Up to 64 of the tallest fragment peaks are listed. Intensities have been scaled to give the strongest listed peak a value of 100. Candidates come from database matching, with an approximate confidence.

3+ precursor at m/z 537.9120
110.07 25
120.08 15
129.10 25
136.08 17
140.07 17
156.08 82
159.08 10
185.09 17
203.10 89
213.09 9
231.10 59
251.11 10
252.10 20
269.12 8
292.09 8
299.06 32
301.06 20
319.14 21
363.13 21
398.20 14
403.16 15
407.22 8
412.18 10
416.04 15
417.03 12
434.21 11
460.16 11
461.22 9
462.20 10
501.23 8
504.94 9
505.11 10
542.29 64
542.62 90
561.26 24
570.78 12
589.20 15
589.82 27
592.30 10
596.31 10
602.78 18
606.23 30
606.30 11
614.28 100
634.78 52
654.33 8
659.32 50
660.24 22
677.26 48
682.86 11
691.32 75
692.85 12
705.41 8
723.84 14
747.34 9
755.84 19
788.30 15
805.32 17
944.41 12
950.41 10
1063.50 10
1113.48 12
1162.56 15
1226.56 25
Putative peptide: TEIM[Oxidation]NQREQFYH - 0.99
Mods: oxidation on M4
Calculated mass: 1610.7147 Da
Error: -0.4 ppm
Explained intensity: 38%
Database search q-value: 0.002
Precursor neutral mass: 1610.714 Da
Ion assignments: 203.10 a2 | 156.08 y1 | 691.32 y10^2 | 231.10 b2 | 634.78 y9^2 | 659.32 y10-CH4SO^2 | 110.07 imm. H | 561.26 y8^2 | 319.14 y2 | 755.84 y11^2 | 602.78 y9-CH4SO^2 | 136.08 imm. Y | 120.08 imm. F | 723.84 y11-CH4SO^2 | 461.22 y10^3 | 213.09 b2-H2O

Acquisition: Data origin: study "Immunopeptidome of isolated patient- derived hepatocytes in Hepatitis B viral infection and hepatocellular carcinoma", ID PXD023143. The biological material was derived from Homo sapiens. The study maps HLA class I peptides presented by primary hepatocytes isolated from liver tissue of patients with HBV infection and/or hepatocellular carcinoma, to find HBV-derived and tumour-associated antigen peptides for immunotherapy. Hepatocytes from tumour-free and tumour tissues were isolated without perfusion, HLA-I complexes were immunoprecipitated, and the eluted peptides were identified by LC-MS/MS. Sample conditions: extract: HLA-I bound peptides (immunoprecipitation). These peptides were analyzed without prior protease digestion. Spectra were acquired by HCD fragmentation; the instrument was Orbitrap Fusion Lumos.